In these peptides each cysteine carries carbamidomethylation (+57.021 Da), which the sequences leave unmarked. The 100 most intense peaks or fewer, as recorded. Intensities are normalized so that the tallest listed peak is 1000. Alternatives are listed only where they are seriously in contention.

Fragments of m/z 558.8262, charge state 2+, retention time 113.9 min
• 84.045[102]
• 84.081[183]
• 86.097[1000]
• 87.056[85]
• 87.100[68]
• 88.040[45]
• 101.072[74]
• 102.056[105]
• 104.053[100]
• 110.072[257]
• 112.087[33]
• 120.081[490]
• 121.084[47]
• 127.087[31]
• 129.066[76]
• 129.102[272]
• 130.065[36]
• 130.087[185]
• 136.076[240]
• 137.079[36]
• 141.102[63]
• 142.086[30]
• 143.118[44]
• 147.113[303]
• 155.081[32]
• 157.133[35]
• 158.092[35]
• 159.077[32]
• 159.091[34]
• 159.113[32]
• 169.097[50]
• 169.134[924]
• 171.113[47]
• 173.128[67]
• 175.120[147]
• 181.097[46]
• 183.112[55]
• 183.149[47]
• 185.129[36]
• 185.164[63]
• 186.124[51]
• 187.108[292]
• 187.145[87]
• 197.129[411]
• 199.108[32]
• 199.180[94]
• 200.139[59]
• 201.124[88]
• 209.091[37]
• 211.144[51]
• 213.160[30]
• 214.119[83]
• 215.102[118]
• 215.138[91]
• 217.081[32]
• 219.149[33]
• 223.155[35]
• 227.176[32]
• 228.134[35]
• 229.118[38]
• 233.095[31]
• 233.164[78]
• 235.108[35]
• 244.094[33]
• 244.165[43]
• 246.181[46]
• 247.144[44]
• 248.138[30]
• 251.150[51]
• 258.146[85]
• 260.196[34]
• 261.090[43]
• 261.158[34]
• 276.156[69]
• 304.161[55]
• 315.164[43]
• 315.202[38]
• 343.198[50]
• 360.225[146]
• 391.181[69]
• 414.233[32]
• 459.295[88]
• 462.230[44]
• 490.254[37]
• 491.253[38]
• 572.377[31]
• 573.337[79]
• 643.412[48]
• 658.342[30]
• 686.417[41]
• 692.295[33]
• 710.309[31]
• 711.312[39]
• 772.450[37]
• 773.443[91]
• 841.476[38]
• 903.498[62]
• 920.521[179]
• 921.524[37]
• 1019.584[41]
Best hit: PVFSINVNVK
Probability correct: 99%
Other candidates: none in contention
Molecular formula: C52H85N13O14
Precursor mass error: +3.5 ppm
Bonds covered: 9 of 9
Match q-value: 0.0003
Species: Caenorhabditis elegans
Observed mass: 1115.638 Da
Order taken from the database: none
Assignments: 147.113 y1, 246.181 y2, 360.225 y3, 459.295 y4, 573.337 y5, 686.417 y6, 773.443 y7, 920.521 y8, 1019.584 y9, 197.129 b2, 129.102 y1-18, 130.087 y1-17, 343.198 y3-17, 903.498 y8-17, 169.134 a2, 173.128 internal SI-28, 183.112 internal SI-18, 186.124 internal NV-28, 200.139 internal IN-28, 201.124 internal SI, 214.119 internal NV, 219.149 internal VF-28, 228.134 internal IN, 235.108 internal FS, 247.144 internal VF, 315.164 internal SIN, 414.233 internal SINV, 84.081 Imm-K-17, 86.097 Imm-L/I, 87.056 Imm-N, 120.081 Imm-F, 87.100 Imm-L/I isotope, 121.084 Imm-F isotope, 921.524 y8 isotope

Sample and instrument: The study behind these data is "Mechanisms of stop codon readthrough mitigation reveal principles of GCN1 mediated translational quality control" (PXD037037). The study's record names Caenorhabditis elegans and Homo sapiens. Proteins were subjected to digestion with trypsin. Recorded with HCD fragmentation (instrument: Q Exactive HF).